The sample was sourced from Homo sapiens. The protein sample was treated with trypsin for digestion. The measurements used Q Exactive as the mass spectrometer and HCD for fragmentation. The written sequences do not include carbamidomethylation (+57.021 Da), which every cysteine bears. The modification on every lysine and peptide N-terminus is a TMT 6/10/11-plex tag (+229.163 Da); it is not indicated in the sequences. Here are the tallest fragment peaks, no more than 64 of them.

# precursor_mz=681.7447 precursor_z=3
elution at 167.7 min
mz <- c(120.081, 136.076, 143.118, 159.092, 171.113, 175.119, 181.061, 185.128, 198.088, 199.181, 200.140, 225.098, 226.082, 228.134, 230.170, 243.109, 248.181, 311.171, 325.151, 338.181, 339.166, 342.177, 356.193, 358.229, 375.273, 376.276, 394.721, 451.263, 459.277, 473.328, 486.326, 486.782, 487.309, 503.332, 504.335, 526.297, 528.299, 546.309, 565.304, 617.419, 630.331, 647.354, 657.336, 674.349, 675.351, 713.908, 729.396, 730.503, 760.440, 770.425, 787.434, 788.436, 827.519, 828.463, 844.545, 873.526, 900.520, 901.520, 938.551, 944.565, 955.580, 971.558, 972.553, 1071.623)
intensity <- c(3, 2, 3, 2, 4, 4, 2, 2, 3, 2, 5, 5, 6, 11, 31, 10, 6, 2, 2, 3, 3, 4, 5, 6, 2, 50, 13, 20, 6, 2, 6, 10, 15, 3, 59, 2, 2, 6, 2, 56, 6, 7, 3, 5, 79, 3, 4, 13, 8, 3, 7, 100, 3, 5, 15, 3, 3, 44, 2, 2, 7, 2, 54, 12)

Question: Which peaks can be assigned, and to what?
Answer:
| m/z | ion |
|---|---|
| 376.276 | y_1 +K |
| 504.335 | y_2 +Q |
| 617.419 | y_3 +L |
| 730.503 | y_4 +L |
| 844.545 | y_5 +N |
| 358.229 | b_1 +Q |
| 459.277 | b_2 +T |
| 546.309 | b_3 +S |
| 675.351 | b_4 +E |
| 788.436 | b_5 +I |
| 901.520 | b_6 +L |
| 972.553 | b_7 +A |
| 1071.623 | b_8 +V |
| 486.326 | y_2-H2O |
| 487.309 | y_2-NH3 |
| 827.519 | y_5-NH3 |
| 955.580 | y_6-NH3 |
| 528.299 | b_3-H2O |
| 657.336 | b_4-H2O |
| 770.425 | b_5-H2O |
| 647.354 | a_4 |
| 760.440 | a_5 |
| 873.526 | a_6 |
| 944.565 | a_7 |
| 143.118 | int(AV-CO) |
| 171.113 | int(AV) |
| 185.128 | int(LA) |
| 200.140 | int(VQ-CO) |
| 228.134 | int(VQ) |
| 243.109 | int(QN) |
| 342.177 | int(VQN) |
| 356.193 | int(QNL) |
| 230.170 | whole tag |

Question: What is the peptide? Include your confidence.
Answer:
#1 QTSEILAVQNLLQK, 99%